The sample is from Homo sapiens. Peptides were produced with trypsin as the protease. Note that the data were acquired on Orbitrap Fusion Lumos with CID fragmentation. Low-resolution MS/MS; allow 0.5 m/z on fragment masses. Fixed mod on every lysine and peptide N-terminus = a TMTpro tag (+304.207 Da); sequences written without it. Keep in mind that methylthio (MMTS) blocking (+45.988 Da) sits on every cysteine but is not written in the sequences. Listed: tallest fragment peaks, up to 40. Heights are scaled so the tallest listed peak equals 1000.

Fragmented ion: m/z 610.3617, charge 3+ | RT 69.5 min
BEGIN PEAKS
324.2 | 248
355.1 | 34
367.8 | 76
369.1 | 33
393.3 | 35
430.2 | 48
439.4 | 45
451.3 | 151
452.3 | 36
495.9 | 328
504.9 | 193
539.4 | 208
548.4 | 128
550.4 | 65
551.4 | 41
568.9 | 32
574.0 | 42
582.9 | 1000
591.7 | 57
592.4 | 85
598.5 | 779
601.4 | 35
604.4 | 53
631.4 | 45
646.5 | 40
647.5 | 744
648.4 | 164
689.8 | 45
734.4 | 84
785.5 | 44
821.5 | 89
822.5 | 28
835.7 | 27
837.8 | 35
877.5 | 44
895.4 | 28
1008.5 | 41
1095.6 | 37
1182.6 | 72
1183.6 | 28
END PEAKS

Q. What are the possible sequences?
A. ITMASSLSSPVK
Estimated probability: 99%

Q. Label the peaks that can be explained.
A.
| m/z | ion |
|---|---|
| 324.2 | y3++ |
| 367.8 | y4++ |
| 439.4 | b6-H2O++ |
| 451.3 | y1+ |
| 452.3 | y1+ 13C |
| 495.9 | b7-H2O++ |
| 504.9 | b7++ |
| 539.4 | b8-H2O++ |
| 548.4 | b8++ |
| 550.4 | y2+ |
| 582.9 | b9-H2O++ |
| 591.7 | b9++ |
| 604.4 | precursor-H2O+++ |
| 631.4 | b10-H2O++ |
| 647.5 | y3+ |
| 648.4 | y3+ 13C |
| 734.4 | y4+ |
| 821.5 | y5+ |
| 822.5 | y5+ 13C |
| 877.5 | b6-H2O+ |
| 895.4 | b6+ |
| 1008.5 | b7+ |
| 1095.6 | b8+ |
| 1182.6 | b9+ |
| 1183.6 | b9+ 13C |

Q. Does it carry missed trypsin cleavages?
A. Zero.

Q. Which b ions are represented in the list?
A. b6, b7, b8 and b9.

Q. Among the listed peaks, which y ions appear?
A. y1, y2, y3, y4 and y5.